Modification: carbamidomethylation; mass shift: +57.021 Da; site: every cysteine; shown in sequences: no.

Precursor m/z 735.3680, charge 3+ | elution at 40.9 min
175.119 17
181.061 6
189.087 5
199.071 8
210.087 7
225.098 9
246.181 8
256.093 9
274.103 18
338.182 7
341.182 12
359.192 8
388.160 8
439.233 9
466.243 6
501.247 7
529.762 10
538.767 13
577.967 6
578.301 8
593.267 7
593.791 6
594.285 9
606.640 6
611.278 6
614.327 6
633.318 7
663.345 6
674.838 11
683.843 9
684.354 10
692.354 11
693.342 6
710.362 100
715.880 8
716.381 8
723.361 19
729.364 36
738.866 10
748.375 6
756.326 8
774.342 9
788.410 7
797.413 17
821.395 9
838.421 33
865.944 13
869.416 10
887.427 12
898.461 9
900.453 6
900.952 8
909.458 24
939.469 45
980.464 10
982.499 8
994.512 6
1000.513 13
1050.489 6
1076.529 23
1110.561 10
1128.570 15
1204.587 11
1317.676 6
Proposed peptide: ESGISHYLIQHTQPFYQR
Probability correct: 99%
Elemental formula: C100H146N28O29
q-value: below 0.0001
Protein match: Enhanced serine sensitivity protein SseB (GPY51_20730, A0A6L9JTP6)
Fragment annotation: 175.119 = y1+ | 189.087 = a2+ | 199.071 = b2-H2O+ | 225.098 = SH internal | 256.093 = b3-H2O+ | 274.103 = b3+ | 338.182 = ISH internal | 388.160 = SHY internal | 466.243 = y3+ | 501.247 = ISHY internal | 529.762 = y8-H2O++ | 538.767 = y8++ | 593.267 = b6-H2O+ | 593.791 = y9-H2O++ | 594.285 = y9-NH3++ | 611.278 = b6+ | 633.318 = b11++ | 663.345 = y16+++ | 674.838 = b12-H2O++ | 683.843 = b12++ | 684.354 = b12++ isotope | 692.354 = y17+++ | 693.342 = y5-NH3+ | 710.362 = y5+ | 715.880 = y11++ | 716.381 = y11++ isotope | 729.364 = p-H2O+++ | 738.866 = b13-H2O++ | 756.326 = b7-H2O+ | 774.342 = b7+ | 788.410 = y12-H2O++ | 797.413 = y12++ | 821.395 = y6-NH3+ | 838.421 = y6+ | 865.944 = y13++ | 869.416 = b8-H2O+ | 887.427 = b8+ | 900.453 = y14-H2O++ | 900.952 = y14-NH3++ | 909.458 = y14++ | 939.469 = y7+ | 982.499 = b9-H2O+ | 994.512 = y16++ | 1000.513 = b9+ | 1076.529 = y8+ | 1110.561 = b10-H2O+ | 1128.570 = b10+ | 1204.587 = y9+ | 1317.676 = y10+

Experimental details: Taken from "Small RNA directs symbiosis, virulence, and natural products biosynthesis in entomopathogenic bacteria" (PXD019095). Species: Photorhabdus laumondii. For digestion, trypsin was used. MS/MS acquired on Q Exactive.